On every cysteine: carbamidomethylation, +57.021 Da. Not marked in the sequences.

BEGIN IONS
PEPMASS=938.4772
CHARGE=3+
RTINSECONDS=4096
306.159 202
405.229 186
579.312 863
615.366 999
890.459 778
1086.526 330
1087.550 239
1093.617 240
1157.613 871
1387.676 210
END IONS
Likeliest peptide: ALADSGDLTLELVGADDPAVM[Oxidation]QPLVMR
Conf.: 90%
Monoisotopic mass: 2812.3987 Da | Mass error: +3.9 ppm | Share of listed intensity explained: 95% | Cleavages seen: 7 of 26 | Protein's organism: Caulobacter vibrioides | Precursor neutral mass: 2812.410 Da | Order not fixed by the main ion series: A1-E11, L12-A15, P18-V20, M21-Q22, P23-L24, M26-R27
Ions assigned:
m/z 306.159: y2 +MR
m/z 405.229: y3 +V
m/z 615.366: y5 +PL
m/z 890.459: y7 +M[Oxidation]Q
m/z 1157.613: y10 +PAV
m/z 579.312: y10(2+)
m/z 1387.676: y12 +DD
m/z 1086.526: b11
m/z 1093.617: y10-64

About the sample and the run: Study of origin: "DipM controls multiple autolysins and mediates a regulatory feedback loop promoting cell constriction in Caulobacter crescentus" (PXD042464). Source species: Caulobacter vibrioides. Experimental condition: strain: NA1000 derivative; material: cells; extract: anti-FLAG co-immunoprecipitation after formaldehyde crosslinking. Peptides were produced with trypsin as the protease. Acquisition: HCD on Q Exactive Plus.